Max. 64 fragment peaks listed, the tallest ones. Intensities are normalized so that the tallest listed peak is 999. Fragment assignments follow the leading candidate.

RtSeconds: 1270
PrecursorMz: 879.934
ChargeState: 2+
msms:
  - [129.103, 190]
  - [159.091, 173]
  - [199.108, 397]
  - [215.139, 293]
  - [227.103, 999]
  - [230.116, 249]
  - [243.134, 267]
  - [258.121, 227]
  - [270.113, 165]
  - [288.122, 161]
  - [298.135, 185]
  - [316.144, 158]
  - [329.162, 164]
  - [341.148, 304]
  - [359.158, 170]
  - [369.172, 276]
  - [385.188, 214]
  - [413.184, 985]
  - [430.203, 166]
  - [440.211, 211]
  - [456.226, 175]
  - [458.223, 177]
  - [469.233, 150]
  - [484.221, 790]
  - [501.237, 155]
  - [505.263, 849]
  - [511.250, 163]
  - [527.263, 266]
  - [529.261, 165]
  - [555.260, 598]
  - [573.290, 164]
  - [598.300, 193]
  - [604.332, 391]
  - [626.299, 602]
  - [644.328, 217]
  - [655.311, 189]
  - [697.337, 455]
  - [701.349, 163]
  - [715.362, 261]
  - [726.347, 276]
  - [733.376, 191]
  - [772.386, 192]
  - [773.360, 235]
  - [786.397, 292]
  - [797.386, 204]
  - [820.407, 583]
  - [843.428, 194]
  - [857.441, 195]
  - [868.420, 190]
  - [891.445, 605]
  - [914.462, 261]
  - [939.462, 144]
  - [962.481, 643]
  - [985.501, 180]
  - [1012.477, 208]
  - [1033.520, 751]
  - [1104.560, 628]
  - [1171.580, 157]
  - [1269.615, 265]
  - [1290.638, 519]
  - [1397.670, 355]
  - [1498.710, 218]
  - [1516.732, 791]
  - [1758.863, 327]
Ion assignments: 505.263 -> y4 | 604.332 -> y5 +V | 733.376 -> y6 +E | 820.407 -> y7 +S | 891.445 -> y8 +A | 962.481 -> y9 +A | 1033.520 -> y10 +A | 1104.560 -> y11 +A | 1290.638 -> y12 +W | 1516.732 -> y14 +PE | 243.134 -> b2 +LE | 469.233 -> b4 +PE | 655.311 -> b5 +W | 726.347 -> b6 +A | 797.386 -> b7 +A | 868.420 -> b8 +A | 939.462 -> b9 +A | 230.116 -> y2-H2O | 359.158 -> y3-H2O | 715.362 -> y6-H2O | 1498.710 -> y14-H2O | 215.139 -> a2 | 1758.863 -> prec | 199.108 -> internal EP-CO | 227.103 -> internal EP | 288.122 -> internal ASE | 329.162 -> internal WAA | 413.184 -> internal PEW | 484.221 -> internal PEWA | 555.260 -> internal PEWAA | 626.299 -> internal PEWAAA | 159.091 -> imm(W)
Match: LEPEWAAAASEVKEQT
Confidence: 0.99
Calculated mass: 1757.8472 Da; Share of listed intensity explained: 67%; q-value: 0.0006; Taxon: Homo sapiens; Precursor neutral mass: 1757.853 Da

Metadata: Sample organism: Homo sapiens. Prep note: protease digestion skipped. Mass spectrometer: TripleTOF 5600.